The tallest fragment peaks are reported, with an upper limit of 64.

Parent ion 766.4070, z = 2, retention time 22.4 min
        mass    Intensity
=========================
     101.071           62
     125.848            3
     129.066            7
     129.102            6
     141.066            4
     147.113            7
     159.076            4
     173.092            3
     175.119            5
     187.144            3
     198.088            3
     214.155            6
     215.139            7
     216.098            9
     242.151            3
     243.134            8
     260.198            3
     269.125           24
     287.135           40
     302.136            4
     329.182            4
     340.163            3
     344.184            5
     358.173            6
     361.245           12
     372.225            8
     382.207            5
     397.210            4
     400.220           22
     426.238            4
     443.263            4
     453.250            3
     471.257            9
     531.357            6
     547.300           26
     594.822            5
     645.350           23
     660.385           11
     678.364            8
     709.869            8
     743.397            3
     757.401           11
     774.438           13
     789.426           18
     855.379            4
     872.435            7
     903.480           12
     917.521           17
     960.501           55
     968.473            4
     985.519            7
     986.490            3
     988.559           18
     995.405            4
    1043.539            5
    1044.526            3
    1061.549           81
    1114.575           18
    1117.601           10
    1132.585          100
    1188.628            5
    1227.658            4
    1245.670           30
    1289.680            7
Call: ASQIATGEENGLTIK
Assignment confidence: secure, 98%
Modifications: none | Formula: C64H110N18O25 | Intensity explained: 72% | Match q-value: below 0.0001 | From protein: Oxidoreductase domain protein (Celly_1665, F0RAT3) | Protein's organism: Cellulophaga lytica | Precursor neutral mass: 1530.799 Da | Order not fixed by the main ion series: A1-S2, E9-L12
Ion assignments:
mz,ion
101.071,imm. Q
129.102,y(1)-H2O
141.066,b(2)-H2O
147.113,y(1)
159.076,b(2)
173.092,internal-AT
187.144,internal-LT-CO
198.088,internal-SQ-H2O
214.155,internal-QI-CO
215.139,internal-LT
216.098,internal-SQ
242.151,internal-QI
260.198,y(2)
269.125,b(3)-H2O
287.135,b(3)
329.182,internal-SQI
361.245,y(3)
372.225,a(4)
382.207,b(4)-H2O
400.220,b(4)
443.263,a(5)
453.250,b(5)-H2O
471.257,b(5)
678.364,y(13)-H2O^2
757.401,prec-H2O^2
774.438,y(7)
903.480,y(8)
960.501,y(9)
1043.539,y(10)-H2O
1044.526,y(10)-NH3
1061.549,y(10)
1114.575,y(11)-H2O
1132.585,y(11)
1227.658,y(12)-H2O
1245.670,y(12)

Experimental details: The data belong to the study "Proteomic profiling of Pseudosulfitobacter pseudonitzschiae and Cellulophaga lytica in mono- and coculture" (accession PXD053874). Species listed for the study: Cellulophaga lytica and Pseudosulfitobacter pseudonitzschiae. The sample: material: cells from agar colonies; medium: RMAR agar (1.2% agar). Proteolysis: trypsin. Fragmentation was carried out by HCD, with Orbitrap Exploris 480 as the instrument.